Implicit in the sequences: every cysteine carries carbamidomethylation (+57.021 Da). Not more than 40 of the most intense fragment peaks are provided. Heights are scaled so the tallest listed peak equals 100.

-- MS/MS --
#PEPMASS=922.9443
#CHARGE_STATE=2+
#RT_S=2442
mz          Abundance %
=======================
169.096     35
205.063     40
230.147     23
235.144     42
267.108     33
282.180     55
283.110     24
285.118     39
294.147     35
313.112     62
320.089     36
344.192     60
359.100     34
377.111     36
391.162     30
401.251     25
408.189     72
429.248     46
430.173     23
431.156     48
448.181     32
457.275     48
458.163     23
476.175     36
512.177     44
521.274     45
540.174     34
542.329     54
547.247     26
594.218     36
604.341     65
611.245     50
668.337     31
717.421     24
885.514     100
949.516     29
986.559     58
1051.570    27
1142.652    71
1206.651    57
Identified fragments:
mz,ion
294.147,y2
408.189,y3
521.274,y4
668.337,y5
949.516,y8
1206.651,y11
377.111,b4
540.174,b5
230.147,y2-CH4SO
344.192,y3-CH4SO
391.162,y3-NH3
457.275,y4-CH4SO
604.341,y5-CH4SO
885.514,y8-CH4SO
986.559,y9-CH4SO
1142.652,y11-CH4SO
313.112,b4-CH4SO
359.100,b4-H2O
476.175,b5-CH4SO
512.177,a5
282.180,internal PAL
320.089,internal DGM(+15.99)
429.248,internal PALF
542.329,internal PALFI
Candidate sequences:
#1 GDGM(+15.99)YVGVTPALFINM(+15.99)K (almost certain, 99%)
Molecular formula: C82H129N19O25S2
Intensity explained: 69%
Bonds covered: 8 of 16
Protein match: Outer membrane protein beta-barrel domain-containing protein (Fjoh_1517, A5FJR6)
Location: 133-149

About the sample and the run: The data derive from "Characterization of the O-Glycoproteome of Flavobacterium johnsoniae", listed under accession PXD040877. Derived from Flavobacterium johnsoniae UW101. Conditions of this sample: strain: UW101; material: soluble fraction; extract: SDS-PAGE gel bands, trypsin digest. Digestion of the proteins employed trypsin. The experiment used Orbitrap Fusion Lumos as its mass spectrometer.